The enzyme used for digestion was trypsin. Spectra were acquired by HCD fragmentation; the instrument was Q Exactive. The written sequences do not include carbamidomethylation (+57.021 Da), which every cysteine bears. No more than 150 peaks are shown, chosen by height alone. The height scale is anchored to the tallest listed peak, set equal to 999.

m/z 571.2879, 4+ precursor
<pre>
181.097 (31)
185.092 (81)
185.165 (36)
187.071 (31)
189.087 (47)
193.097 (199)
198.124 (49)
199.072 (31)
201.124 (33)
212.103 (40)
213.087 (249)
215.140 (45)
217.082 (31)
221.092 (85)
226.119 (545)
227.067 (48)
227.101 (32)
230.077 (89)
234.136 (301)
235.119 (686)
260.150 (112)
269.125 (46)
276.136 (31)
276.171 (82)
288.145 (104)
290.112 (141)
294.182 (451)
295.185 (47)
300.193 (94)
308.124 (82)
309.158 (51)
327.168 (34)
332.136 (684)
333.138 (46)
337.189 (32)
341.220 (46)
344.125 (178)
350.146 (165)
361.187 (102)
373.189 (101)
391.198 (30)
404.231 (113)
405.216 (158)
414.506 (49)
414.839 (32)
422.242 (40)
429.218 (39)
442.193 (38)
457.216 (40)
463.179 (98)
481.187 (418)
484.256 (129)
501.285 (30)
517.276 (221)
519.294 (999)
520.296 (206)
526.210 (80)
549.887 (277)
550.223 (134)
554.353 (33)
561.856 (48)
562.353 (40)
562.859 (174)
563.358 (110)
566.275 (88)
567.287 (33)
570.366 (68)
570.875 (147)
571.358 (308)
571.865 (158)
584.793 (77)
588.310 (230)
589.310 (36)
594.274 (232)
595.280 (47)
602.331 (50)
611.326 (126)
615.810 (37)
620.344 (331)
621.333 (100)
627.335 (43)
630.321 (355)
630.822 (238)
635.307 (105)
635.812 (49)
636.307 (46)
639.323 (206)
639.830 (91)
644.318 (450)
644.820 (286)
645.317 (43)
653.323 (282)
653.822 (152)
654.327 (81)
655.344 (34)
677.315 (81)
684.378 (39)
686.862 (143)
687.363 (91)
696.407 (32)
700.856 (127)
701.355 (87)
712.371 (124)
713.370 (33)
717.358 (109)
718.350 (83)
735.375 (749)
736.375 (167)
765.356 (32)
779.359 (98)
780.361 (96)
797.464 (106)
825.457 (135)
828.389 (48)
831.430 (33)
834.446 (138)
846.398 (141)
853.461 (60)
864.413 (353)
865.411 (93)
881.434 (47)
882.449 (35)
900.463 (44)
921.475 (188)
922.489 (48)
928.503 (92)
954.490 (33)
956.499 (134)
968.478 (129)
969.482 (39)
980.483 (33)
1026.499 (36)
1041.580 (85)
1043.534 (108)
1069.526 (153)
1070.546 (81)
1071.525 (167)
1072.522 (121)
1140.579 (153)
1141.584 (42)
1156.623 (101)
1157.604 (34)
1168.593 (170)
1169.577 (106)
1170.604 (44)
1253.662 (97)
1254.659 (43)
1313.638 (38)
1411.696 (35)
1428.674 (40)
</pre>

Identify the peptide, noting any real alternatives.
HPDMLTSVRPNGLEDTPQFK [near certain]

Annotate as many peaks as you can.
185.092 PD-CO internal | 189.087 TS internal | 198.124 PQ-CO internal | 199.072 DT-H2O internal | 212.103 PN internal | 213.087 PD internal | 215.140 LT internal | 217.082 DT internal | 226.119 PQ internal | 235.119 b2 | 260.150 y4^2+ | 269.125 PNG internal | 276.136 QF internal | 276.171 y2-H2O | 294.182 y2 | 295.185 y2 iso1 | 309.158 TPQ-H2O internal | 327.168 TPQ internal | 332.136 b3-H2O | 333.138 b3-H2O iso1 | 350.146 b3 | 373.189 PQF internal | 404.231 y3-H2O | 405.216 y3-NH3 | 422.242 y3 | 442.193 DTPQ internal | 457.216 PDML internal | 463.179 b4-H2O | 481.187 b4 | 501.285 y4-H2O | 519.294 y4 | 520.296 y4 iso1 | 566.275 y10-NH3^2+ | 594.274 b5 | 595.280 b5 iso1 | 602.331 y5-H2O | 615.810 b11-H2O^2+ | 620.344 y5 | 644.318 b12-H2O^2+ | 644.820 b12-H2O^2+ iso1 | 645.317 b12-H2O^2+ iso2 | 653.323 b12^2+ | 653.822 b12^2+ iso1 | 654.327 b12^2+ iso2 | 677.315 b6-H2O | 700.856 b13-H2O^2+ | 701.355 b13-H2O^2+ iso1 | 717.358 y6-H2O | 718.350 y6-NH3 | 735.375 y6 | 736.375 y6 iso1 | 846.398 y7-H2O | 864.413 y7 | 865.411 y7 iso1 | 881.434 b8

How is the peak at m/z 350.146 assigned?
The signal at m/z 350.146 corresponds to b3, namely the first 3 residues (HPD), charge 1+.